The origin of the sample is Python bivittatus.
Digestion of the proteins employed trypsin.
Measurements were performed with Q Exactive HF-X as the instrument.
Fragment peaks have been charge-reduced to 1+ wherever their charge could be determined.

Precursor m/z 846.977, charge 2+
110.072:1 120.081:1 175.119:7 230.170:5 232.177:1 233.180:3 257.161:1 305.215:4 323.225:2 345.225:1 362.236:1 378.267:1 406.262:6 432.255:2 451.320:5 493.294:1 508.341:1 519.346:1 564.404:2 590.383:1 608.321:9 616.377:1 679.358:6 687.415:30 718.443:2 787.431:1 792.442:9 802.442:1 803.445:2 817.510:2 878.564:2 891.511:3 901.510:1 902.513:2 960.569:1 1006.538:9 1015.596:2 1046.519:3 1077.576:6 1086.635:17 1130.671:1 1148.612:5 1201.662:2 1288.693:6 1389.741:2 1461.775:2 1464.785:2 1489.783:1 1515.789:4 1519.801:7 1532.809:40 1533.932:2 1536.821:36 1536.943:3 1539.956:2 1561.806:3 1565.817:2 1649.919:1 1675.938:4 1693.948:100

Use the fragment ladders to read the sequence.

Precursor at m/z 846.977 and 2+, hence neutral mass 1691.939 Da.

Reading from the C-terminal end, the y series starts at water plus a proton (19.018):
y1 175.119: +156.101 = R
y3 345.225: +170.106 = possibly A + V, or G + L/I (order not shown)
y4 432.255: +87.030 = S
y6 616.377: +184.122 = possibly A + L/I (order not shown)
y7 687.415: +71.038 = A
y8 802.442: +115.027 = D
y9 901.510: +99.068 = V
Taking the last y ion from MH+ leaves 791.44 = an unread stretch

In the b series, reading runs from the N-terminus and begins at a proton (1.007):
b1 406.262: +405.255 = T with the terminal +304.21
b2 493.294: +87.032 = S
b3 608.321: +115.027 = D
b4 679.358: +71.037 = A
b5 792.442: +113.084 = L/I
b6 891.511: +99.069 = V
b7 1006.538: +115.027 = D
b8 1077.576: +71.038 = A
b9 1148.612: +71.036 = A

b 1148.612 plus y 432.255 differs from the neutral mass plus two protons by 113.09 = L/I

Sequence with mass gaps: (+304.21)-TSDALVDAALS[170.106 Da]R. Each L may be isoleucine.

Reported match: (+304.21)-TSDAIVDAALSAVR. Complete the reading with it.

170.106: AV, 170.106 by calculation
The peptide's calculated mass is 1691.938 Da.

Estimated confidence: 99%
Peak annotations: 687.415 -> y_7, 792.442 -> b_5, 608.321 -> b_3, 1006.538 -> b_7, 175.119 -> y_1, 1077.576 -> b_8, 679.358 -> b_4, 406.262 -> b_1, 1148.612 -> b_9, 305.215 -> tag ion, 891.511 -> b_6, 432.255 -> y_4, 257.161 -> y_2-NH3, 378.267 -> a_1, 493.294 -> b_2, 616.377 -> y_6, 901.510 -> y_9, 802.442 -> y_8, 345.225 -> y_3